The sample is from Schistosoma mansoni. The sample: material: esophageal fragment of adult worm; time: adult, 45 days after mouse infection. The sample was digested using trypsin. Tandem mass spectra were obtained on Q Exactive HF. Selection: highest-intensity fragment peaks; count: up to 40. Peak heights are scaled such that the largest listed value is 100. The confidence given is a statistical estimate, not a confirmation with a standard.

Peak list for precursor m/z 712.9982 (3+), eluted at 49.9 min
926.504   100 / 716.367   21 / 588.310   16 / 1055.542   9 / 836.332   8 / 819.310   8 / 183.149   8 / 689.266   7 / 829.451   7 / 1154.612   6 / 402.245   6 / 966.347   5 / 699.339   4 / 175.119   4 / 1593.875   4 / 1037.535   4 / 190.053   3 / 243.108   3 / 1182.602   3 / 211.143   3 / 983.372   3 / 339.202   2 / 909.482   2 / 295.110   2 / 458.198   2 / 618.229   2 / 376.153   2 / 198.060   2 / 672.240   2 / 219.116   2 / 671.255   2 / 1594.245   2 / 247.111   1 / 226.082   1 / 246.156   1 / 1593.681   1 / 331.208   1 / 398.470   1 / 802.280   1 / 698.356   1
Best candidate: NQNTC(+57.02)AFM(+15.99)VEPIQGEAGVR
Confidence in the match: very strong, 99%
PTMs: carbamidomethylation on C5 and oxidation on M8
Theoretical neutral mass: 2135.9728 Da
Error: -0.0 ppm
Share of listed intensity explained: 93%
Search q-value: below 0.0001
Precursor neutral mass: 2135.973 Da
Ions assigned: 175.119 (y1), 183.149 (internal-PI-CO), 211.143 (internal-PI), 219.116 (internal-M(+15.99)V-CO), 226.082 (b2-NH3), 243.108 (b2), 247.111 (internal-M(+15.99)V), 295.110 (internal-FM(+15.99)), 331.208 (y3), 339.202 (internal-PIQ), 376.153 (internal-M(+15.99)VE), 402.245 (y4), 458.198 (b4), 588.310 (y6), 618.229 (b5), 671.255 (b6-H2O), 672.240 (b6-NH3), 689.266 (b6), 698.356 (y7-H2O), 699.339 (y7-NH3), 716.367 (y7), 819.310 (b7-NH3), 829.451 (y8), 836.332 (b7), 909.482 (y9-NH3), 926.504 (y9), 966.347 (b8-NH3), 983.372 (b8), 1037.535 (y10-H2O), 1055.542 (y10), 1154.612 (y11)